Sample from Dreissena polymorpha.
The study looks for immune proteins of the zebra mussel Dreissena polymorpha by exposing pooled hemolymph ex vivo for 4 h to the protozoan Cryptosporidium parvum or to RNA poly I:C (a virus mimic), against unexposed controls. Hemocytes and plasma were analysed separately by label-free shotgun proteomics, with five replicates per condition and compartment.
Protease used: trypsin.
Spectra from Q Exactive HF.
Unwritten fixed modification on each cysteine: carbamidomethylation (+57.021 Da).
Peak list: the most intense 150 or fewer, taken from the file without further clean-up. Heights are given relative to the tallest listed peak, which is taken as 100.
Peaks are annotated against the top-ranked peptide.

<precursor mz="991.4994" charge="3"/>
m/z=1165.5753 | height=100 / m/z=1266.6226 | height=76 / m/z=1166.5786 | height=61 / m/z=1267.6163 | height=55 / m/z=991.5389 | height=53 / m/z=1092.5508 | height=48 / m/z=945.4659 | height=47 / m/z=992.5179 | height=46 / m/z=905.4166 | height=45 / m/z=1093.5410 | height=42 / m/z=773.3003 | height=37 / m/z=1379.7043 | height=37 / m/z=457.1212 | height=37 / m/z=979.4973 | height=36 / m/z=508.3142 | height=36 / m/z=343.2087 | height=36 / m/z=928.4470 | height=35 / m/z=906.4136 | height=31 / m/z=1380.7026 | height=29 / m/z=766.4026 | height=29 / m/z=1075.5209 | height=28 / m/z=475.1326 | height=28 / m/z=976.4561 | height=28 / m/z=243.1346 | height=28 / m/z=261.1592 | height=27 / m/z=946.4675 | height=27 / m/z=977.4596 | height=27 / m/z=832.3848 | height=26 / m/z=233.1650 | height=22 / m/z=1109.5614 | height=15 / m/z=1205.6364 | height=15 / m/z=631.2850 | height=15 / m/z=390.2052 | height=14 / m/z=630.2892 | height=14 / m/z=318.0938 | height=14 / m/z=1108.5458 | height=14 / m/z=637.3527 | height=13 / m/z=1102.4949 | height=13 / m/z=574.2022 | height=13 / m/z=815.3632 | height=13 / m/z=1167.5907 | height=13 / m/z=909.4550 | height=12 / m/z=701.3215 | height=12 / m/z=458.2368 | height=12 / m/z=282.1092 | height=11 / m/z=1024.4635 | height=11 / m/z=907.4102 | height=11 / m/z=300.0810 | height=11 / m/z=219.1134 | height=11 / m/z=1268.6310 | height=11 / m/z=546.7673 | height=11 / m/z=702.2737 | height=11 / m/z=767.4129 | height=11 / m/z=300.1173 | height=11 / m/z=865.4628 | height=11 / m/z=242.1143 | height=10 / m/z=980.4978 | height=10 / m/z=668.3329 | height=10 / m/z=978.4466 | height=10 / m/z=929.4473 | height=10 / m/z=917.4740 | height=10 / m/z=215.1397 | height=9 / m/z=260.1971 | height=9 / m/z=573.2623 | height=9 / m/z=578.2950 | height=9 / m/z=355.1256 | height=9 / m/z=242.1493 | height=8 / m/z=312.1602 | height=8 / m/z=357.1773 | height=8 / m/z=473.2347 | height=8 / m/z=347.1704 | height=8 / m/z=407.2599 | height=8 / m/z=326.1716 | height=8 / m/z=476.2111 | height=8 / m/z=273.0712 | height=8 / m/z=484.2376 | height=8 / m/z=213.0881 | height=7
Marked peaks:
* 260.20 = y2
* 407.26 = y3
* 508.31 = y4
* 637.35 = y5
* 766.40 = y6
* 865.46 = y7
* 979.50 = y8
* 1108.55 = y9
* 1165.58 = y10
* 1266.62 = y11
* 1379.70 = y12
* 219.11 = b2
* 347.17 = b3
* 476.21 = b4
* 832.38 = b7
* 945.47 = b8
* 1092.55 = b9
* 1205.64 = b10
* 702.27 = b6-NH3
* 815.36 = b7-NH3
* 928.45 = b8-NH3
* 1075.52 = b9-NH3
* 917.47 = a8
* 215.14 = internal LT
* 233.17 = internal LF-CO
* 243.13 = internal EL
* 261.16 = internal LF
* 357.18 = internal NEL
* 390.21 = internal FLE
* 767.41 = y6 isotope
* 929.45 = b8-NH3 isotope
* 946.47 = b8 isotope
* 980.50 = y8 isotope
* 1166.58 = y10 isotope
* 1167.59 = y10 2nd isotope
* 1267.62 = y11 isotope
* 1380.70 = y12 isotope
Top candidate: FAQENELLFLETSALTGENVEETFLK, 99%
Modified residues: none; Formula: C134H206N30O46; Error: +2.1 ppm; Matched intensity: 57%; Bond coverage: 18 of 25; Organism: Dreissena polymorpha; Observed mass: 2971.476 Da